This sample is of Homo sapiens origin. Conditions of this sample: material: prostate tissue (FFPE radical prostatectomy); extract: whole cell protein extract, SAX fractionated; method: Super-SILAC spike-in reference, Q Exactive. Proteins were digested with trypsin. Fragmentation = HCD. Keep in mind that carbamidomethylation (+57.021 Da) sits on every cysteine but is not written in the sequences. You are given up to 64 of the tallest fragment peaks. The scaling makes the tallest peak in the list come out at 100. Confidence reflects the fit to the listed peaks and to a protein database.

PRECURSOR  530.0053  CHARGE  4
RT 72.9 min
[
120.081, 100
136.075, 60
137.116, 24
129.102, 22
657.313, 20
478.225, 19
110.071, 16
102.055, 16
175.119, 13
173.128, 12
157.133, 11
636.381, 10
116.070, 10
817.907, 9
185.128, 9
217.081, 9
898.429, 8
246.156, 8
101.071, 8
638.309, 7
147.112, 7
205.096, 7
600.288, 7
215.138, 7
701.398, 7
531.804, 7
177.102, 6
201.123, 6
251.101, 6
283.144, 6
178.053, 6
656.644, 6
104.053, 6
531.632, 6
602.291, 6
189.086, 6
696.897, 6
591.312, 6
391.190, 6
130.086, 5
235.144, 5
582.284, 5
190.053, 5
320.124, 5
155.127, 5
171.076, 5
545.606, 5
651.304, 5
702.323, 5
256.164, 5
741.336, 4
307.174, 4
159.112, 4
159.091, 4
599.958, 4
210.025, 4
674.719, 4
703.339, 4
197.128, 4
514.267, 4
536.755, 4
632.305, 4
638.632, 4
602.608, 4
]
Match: FGDYN[Deamidated]KEVHKSGYLSSER, probability 98%
Modifications: deamidation on N5; Matched intensity: 57%; Bond coverage: 10 of 17; Protein match: Ezrin (EZR, P15311); Neutral mass: 2115.992 Da; Order not fixed by the main ion series: N5-V8, H9-K10, S11-Y13, S16-E17
Assigned peaks: 102.055 imm(E), 110.071 imm(H), 120.081 imm(F), 136.075 imm(Y), 173.128 int. LS-CO, 175.119 y1, 177.102 a2, 189.086 int. SE-CO, 201.123 int. LS, 205.096 b2, 217.081 int. SE, 320.124 b3, 391.190 y3, 478.225 y4, 545.606 y14^3, 582.284 y10^2, 591.312 y5, 599.958 y15^3, 600.288 y15^3+i, 638.309 y16^3, 657.313 y17^3, 817.907 y14^2, 898.429 y8